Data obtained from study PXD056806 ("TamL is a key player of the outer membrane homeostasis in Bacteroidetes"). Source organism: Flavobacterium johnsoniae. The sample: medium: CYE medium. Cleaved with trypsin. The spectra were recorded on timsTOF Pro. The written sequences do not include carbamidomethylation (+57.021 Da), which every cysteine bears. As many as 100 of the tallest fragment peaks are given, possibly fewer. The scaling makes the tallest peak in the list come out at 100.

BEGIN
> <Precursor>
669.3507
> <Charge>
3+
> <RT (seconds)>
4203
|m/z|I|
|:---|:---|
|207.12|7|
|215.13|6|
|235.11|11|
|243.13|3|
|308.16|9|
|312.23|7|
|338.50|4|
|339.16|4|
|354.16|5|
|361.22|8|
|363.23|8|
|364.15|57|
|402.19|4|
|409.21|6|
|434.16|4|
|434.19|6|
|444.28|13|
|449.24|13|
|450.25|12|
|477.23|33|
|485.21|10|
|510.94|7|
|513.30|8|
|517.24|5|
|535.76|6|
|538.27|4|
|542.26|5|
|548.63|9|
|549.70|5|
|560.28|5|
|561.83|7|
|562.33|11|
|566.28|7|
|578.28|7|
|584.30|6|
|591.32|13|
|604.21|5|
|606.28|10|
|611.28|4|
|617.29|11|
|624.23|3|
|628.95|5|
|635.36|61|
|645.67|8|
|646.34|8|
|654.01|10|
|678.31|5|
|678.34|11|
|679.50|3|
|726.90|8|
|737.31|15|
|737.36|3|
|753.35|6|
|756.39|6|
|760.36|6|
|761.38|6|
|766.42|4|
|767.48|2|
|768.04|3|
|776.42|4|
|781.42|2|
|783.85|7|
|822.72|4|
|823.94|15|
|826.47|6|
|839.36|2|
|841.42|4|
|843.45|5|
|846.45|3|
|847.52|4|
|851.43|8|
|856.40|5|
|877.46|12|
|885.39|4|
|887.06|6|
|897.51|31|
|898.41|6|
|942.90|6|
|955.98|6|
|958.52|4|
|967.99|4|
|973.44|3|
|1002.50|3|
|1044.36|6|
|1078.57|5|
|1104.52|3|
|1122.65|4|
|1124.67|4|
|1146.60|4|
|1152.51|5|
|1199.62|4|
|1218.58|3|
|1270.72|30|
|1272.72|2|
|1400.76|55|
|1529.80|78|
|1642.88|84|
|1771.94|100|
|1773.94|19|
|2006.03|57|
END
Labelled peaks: y4 at 444.28, y8 at 897.51, y9^2 +K at 513.30, y10 +P at 1122.65, y10^2 at 561.83, y11^2 +F at 635.36, y12 +M at 1400.76, y13 +E at 1529.80, y14 +I at 1642.88, y15 +E at 1771.94, y16^2 +Y at 967.99, y16^3 at 645.67, b2 +AY at 235.11, b3 +E at 364.15, b4 +I at 477.23, b5 +E at 606.28, b6 +M at 737.31, y13-H2O^2 at 756.39, y15-H2O^2 at 877.46, a5 at 578.28, precursor at 2006.03
Top hit: AYEIEMFPKPNELPVTK (prob. 99%)
PTMs: none
Elemental formula: C93H144N20O27S
Calculated mass: 2005.0231 Da
Error: +3.6 ppm
Share of listed intensity explained: 57%
Backbone bonds with an ion: 10 of 16
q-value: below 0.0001
From protein: Zoocin A peptidase family M23 (Fjoh_0119, A5FNQ4)
Neutral mass: 2005.030 Da